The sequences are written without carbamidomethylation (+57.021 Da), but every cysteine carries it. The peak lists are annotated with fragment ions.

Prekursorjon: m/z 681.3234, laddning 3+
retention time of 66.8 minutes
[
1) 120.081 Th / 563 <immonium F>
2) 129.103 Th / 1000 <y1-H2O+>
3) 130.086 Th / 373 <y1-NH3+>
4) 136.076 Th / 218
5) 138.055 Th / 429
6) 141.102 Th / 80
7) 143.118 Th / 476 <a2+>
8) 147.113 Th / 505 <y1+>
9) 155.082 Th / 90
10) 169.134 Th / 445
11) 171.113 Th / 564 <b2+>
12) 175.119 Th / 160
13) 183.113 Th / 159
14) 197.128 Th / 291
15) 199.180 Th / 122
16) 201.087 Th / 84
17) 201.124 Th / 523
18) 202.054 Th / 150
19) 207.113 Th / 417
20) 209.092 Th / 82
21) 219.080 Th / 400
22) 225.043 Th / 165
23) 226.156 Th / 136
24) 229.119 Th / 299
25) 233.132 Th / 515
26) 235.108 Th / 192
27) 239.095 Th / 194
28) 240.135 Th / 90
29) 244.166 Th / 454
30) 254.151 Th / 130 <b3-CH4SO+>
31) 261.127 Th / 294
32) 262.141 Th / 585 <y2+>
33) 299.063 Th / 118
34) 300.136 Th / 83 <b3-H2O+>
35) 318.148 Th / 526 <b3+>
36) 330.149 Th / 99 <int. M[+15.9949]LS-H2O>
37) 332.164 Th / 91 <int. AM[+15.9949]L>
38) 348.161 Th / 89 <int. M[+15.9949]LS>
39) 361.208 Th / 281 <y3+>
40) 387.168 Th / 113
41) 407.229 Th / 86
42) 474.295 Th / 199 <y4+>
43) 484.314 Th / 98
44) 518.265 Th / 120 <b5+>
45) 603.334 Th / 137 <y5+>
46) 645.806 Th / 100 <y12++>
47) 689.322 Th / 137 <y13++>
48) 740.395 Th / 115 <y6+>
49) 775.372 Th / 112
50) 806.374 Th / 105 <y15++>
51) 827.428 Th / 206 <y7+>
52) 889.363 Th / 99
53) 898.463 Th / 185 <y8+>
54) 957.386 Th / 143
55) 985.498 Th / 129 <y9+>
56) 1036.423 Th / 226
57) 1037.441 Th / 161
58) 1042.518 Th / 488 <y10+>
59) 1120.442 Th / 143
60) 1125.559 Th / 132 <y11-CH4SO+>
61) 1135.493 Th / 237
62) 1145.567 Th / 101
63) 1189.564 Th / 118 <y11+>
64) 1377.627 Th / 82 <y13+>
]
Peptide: VAM[+15.9949]LSFSTM[+15.9949]GSASHELVDK, 99%
Modifications: oxidation on M3 and oxidation on M9 | Formula: C86H140N22O31S2 | Error: -0.6 ppm | Intensity explained: 50% | Cleavages seen: 17 of 18 | Observed mass: 2040.948 Da | Stretches of unproven order: V1-A2

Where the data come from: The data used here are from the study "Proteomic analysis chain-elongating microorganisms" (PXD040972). Recorded for this sample: organism: Clostridium kluyveri-dominated enrichment culture; material: cell pellet; medium: mineral medium. Cleaved with trypsin. Note that the data were acquired on Q Exactive with HCD fragmentation.